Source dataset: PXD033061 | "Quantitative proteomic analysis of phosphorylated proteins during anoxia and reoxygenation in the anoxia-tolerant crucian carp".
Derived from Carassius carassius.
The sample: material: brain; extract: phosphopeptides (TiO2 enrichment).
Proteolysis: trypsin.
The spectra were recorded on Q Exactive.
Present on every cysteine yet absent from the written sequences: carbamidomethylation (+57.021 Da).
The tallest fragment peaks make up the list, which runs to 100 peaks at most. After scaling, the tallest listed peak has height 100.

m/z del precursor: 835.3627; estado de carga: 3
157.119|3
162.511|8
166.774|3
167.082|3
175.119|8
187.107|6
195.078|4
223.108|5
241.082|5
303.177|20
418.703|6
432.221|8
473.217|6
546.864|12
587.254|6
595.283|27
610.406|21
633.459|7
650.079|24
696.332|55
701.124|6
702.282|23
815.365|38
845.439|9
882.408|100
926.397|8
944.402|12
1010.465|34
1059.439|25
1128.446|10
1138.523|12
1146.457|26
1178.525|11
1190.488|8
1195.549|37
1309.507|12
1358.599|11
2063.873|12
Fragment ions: 175.119 y1 +R | 303.177 y2 +Q | 432.221 y3 +E | 595.283 y4 +Y | 696.332 y5 +T | 882.408 y6 +W | 1010.465 y7 +Q | 1138.523 y8 +Q | 1195.549 y9 +G | 1358.599 y10 +Y | 473.217 b4 | 587.254 b5 +N | 702.282 b6 +D | 815.365 b7 +L | 944.402 b8 +E | 1059.439 b9 +D | 1146.457 b10 +S | 1309.507 b11 +Y | 1178.525 y9-NH3 | 926.397 b8-H2O | 1128.446 b10-H2O
Best candidate: DRSNNDLEDSYGQQWTYEQR
Confidence: 99%
Chemical formula: C104H150N32O41 | Calculated monoisotopic mass: 2503.0636 Da | Mass error: +1.1 ppm | Matched intensity: 78% | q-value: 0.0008 | Observed mass: 2503.066 Da | Order not fixed by the main ion series: D1-N4